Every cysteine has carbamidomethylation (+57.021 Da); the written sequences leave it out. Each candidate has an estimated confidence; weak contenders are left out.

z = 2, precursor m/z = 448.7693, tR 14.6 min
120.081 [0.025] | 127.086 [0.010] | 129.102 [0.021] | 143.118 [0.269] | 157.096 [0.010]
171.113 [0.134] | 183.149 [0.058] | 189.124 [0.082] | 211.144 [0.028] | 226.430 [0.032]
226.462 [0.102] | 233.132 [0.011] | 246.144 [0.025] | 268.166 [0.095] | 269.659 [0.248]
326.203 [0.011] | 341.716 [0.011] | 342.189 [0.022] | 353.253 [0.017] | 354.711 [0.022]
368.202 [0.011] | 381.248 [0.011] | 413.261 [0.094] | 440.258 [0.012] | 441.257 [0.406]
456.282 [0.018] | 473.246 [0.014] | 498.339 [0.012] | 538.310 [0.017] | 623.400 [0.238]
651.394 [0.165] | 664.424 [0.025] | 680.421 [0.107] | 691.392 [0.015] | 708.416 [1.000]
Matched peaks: 171.113 y2-H2O, 183.149 int PI-CO, 189.124 y2, 211.144 int PI, 246.144 y3, 268.166 int AVP, 269.659 b6++, 326.203 b7++, 342.189 b4, 354.711 b8++, 381.248 int AVPI, 413.261 a5, 440.258 p-NH3++, 441.257 b5, 456.282 y5, 538.310 b6, 623.400 a7, 651.394 b7, 680.421 a8, 691.392 b8-NH3, 708.416 b8
Match: RGGAVPIGIG
Posterior probability: 0.99
Error: +0.1 ppm | Matched intensity: 83% | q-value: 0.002 | From protein: Collagen alpha-3(VI) chain (COL6A3, P12111) | Order taken from the database: R1-A4, I9-G10

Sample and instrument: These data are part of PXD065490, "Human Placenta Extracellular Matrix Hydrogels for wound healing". The sample analysed here came from Homo sapiens. The study develops injectable hydrogels from decellularized human placental extracellular matrix, with and without tannic acid crosslinking, for wound healing. Proteomics was used to characterise the protein content of the decellularized placental matrix; the runs form no compared groups. The proteins underwent trypsin digestion. Spectra were acquired on Orbitrap Exploris 480.